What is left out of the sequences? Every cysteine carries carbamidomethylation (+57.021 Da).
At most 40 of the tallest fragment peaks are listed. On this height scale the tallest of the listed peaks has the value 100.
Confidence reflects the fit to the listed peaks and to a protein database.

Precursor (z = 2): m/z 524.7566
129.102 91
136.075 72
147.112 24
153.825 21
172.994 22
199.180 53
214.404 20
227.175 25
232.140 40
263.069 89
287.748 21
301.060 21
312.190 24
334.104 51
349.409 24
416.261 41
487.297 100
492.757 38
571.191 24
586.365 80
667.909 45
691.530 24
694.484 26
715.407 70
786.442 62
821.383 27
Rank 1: M[Oxidation]DAEVAALGR, probability 99%
Modifications: oxidation on M1
Calculated monoisotopic mass: 1047.5019 Da
Explained intensity: 50%
Source protein: Short-chain dehydrogenase/reductase SDR (MSMEI_4090, I7FPA9)
Species: Mycolicibacterium smegmatis
Precursor neutral mass: 1047.499 Da
Ion assignments: 232.140 y2+, 263.069 b2+, 334.104 b3+, 416.261 y4+, 487.297 y5+, 492.757 parent-CH4SO++, 586.365 y6+, 715.407 y7+, 786.442 y8+

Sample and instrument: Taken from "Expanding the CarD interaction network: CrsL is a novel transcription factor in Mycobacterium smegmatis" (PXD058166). Taxon: Mycolicibacterium smegmatis. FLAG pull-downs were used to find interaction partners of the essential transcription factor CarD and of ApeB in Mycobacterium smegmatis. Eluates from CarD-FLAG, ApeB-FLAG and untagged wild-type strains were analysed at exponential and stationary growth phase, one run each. Experimental condition: material: cells; genotype: wild type (untagged); time: stationary phase (24 h); medium: Middlebrook 7H9 with 0.2% glycerol and 0.05% Tween 80; extract: anti-FLAG immunoprecipitation eluate. The sample was digested using trypsin. The measurements used Orbitrap Fusion Lumos as the mass spectrometer and HCD for fragmentation.